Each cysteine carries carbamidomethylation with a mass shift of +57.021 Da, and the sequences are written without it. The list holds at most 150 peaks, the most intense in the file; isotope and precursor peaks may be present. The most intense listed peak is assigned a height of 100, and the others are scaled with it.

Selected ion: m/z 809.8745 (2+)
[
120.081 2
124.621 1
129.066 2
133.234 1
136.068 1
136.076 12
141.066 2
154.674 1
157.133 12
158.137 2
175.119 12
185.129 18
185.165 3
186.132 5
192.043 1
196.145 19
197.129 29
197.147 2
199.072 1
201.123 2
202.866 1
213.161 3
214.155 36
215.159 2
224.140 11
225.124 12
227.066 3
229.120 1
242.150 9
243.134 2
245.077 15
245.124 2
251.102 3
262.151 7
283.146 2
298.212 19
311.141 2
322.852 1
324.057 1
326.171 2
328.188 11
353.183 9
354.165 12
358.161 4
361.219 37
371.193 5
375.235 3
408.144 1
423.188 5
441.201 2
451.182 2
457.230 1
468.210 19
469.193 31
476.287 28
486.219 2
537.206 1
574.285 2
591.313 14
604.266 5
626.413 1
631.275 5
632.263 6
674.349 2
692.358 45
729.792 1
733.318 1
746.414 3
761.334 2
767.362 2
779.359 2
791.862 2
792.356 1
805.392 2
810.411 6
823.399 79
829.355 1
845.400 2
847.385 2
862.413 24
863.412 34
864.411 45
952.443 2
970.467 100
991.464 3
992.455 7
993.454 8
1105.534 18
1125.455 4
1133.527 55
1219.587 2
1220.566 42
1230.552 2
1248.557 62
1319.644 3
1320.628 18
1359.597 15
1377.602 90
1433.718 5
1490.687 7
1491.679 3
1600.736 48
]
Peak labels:
175.119  y1 +R
262.151  y2 +S
375.235  y3 +I
476.287  y4 +T
591.313  y5 +D
692.358  y6 +T
823.399  y7 +M
970.467  y8 +F
1133.527  y9 +Y
1248.557  y10 +D
1377.602  y11 +E
1490.687  y12 +L
242.150  b2 +QL
371.193  b3 +E
486.219  b4 +D
245.124  y2-17
574.285  y5-17
674.349  y6-18
805.392  y7-18
1230.552  y10-18
1359.597  y11-18
224.140  b2-18
225.124  b2-17
353.183  b3-18
354.165  b3-17
468.210  b4-18
469.193  b4-17
631.275  b5-18
632.263  b5-17
1125.455  b9-18
214.155  a2
201.123  int IS
227.066  int ED-18
243.134  int LE
245.077  int ED
283.146  int YF-28
311.141  int YF
358.161  int LED
408.144  int EDY
120.081  Imm-F
136.076  Imm-Y
215.159  a2+i
1491.679  y12+i
Best candidate: QLEDYFMTDTISR
Certainty: 0.99
Modified residues: none; Formula: C70H107N17O25S; Calculated monoisotopic mass: 1617.7345 Da; Precursor error: -0.0 ppm; Explained intensity: 60%; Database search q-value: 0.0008; Measured neutral mass: 1617.734 Da; Residues the ladder does not order: none

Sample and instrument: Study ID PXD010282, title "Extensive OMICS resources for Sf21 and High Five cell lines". The study covers Spodoptera frugiperda and Trichoplusia ni. Sample conditions: strain: High Five; material: cells; extract: tryptic peptides, high pH reversed-phase prefractionated; method: MaxQuant Andromeda peak list, HCD FTMS. Proteins were cut into peptides with trypsin. These are deconvoluted peaks, so an ion of higher charge, the precursor included, can appear at its 1+ m/z.